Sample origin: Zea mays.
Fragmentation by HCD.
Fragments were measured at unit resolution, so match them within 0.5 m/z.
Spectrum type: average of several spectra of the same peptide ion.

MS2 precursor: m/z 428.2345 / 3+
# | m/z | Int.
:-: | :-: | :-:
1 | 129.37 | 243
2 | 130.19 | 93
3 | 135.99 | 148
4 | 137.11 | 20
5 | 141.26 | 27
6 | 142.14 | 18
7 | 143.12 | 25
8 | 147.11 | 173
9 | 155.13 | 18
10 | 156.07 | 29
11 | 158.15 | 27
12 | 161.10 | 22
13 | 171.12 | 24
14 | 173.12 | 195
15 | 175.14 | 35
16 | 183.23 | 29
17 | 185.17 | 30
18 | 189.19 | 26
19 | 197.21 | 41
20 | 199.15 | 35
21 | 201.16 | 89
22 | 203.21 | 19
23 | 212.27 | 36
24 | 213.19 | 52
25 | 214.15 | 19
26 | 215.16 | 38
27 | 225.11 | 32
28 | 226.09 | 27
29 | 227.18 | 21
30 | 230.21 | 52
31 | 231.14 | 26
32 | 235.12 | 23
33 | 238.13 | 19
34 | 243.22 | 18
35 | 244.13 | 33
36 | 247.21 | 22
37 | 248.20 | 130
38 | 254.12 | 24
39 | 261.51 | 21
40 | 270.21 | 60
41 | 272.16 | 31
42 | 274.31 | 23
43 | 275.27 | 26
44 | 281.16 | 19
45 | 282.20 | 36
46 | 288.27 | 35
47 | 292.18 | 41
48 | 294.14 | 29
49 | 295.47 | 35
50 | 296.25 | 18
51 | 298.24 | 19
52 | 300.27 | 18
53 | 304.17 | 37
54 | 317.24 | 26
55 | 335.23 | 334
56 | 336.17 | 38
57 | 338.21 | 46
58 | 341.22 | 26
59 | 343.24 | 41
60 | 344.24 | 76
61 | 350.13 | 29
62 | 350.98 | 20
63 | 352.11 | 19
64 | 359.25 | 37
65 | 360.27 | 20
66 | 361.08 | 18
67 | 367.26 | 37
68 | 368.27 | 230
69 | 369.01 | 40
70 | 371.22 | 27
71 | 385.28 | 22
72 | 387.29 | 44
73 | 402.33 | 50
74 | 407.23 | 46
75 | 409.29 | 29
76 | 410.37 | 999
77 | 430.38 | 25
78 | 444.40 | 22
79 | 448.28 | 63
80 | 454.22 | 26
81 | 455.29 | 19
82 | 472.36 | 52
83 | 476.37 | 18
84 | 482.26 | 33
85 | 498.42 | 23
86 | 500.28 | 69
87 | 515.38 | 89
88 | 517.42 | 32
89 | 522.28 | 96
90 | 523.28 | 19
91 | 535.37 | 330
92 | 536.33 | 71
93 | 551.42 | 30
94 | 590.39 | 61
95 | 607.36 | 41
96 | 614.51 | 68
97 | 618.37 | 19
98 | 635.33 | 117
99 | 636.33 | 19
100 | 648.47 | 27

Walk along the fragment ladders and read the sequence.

Given a precursor m/z of 428.2345 and a charge of 3+, the neutral mass equals 1281.682 Da.

y series (read from the C-terminus; start 19.018, water plus a proton):
y1 147.11: +128.09 = K/Q
y2 248.20: +101.09 = T
y3 335.23: +87.03 = S
y4 448.28: +113.05 = L/I
y5 535.37: +87.09 = S
y6 648.47: +113.10 = L/I
Spacing between the final y ion and MH+: 634.22 = a gap, left open

b ions read from the N-terminal end; the starting point is a proton (1.007):
b2 292.18: +291.17 = a gap that could be K/Q + Y
b3 407.23: +115.05 = D
b4 522.28: +115.05 = D
b5 635.33: +113.05 = L/I

Partial sequence: [291.17]DDLLSLST(K/Q). Mass does not tell L from I, so L stands for either.

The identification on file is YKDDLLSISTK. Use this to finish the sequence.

- YK: calculated 291.158, observed 291.17
Peptide mass: 1281.682 Da (calculated).

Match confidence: 99%
Labelled peaks: 335.23 y3; 535.37 y5; 147.11 y1; 248.20 y2; 635.33 b5; 522.28 b4; 536.33 y5 iso1; 448.28 y4; 407.23 b3; 292.18 b2; 648.47 y6; 523.28 b4 iso1; 636.33 b5 iso1